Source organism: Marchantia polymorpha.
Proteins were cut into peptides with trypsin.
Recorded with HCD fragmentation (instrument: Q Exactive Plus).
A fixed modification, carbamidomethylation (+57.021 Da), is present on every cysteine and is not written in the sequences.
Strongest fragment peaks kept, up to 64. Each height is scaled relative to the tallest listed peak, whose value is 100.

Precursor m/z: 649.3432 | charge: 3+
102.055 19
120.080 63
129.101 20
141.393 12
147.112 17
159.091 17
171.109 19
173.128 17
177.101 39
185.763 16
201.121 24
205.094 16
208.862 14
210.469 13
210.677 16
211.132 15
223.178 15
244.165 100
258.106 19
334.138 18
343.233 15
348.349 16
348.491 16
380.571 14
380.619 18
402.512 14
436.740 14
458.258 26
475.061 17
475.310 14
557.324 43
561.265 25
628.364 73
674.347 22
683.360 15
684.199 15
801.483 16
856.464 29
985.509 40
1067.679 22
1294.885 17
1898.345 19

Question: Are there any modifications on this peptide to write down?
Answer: No, none.

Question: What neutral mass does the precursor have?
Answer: 1945.008 Da, where the mass equals 3 times (m/z − 1.00728).

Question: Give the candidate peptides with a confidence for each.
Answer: GFEQVLSSLEDLAVDVPK - secure

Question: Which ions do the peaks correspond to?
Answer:
| m/z | ion |
|---|---|
| 102.055 | imm. E |
| 120.080 | imm. F |
| 129.101 | y1-H2O+ |
| 147.112 | y1+ |
| 173.128 | LS-CO internal |
| 177.101 | a2+ |
| 201.121 | LS internal |
| 205.094 | b2+ |
| 244.165 | y2+ |
| 258.106 | EQ internal |
| 334.138 | b3+ |
| 343.233 | y3+ |
| 458.258 | y4+ |
| 557.324 | y5+ |
| 561.265 | b5+ |
| 628.364 | y6+ |
| 674.347 | b6+ |
| 856.464 | y8+ |
| 985.509 | y9+ |

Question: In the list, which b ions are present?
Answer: b2, b3, b5 and b6.

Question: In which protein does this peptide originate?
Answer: Eukaryotic translation initiation factor 4 gamma 2 (AXG93_2145s1300, A0A176VZX5), residues 2335 to 2352; number of other genes with the same peptide: 1.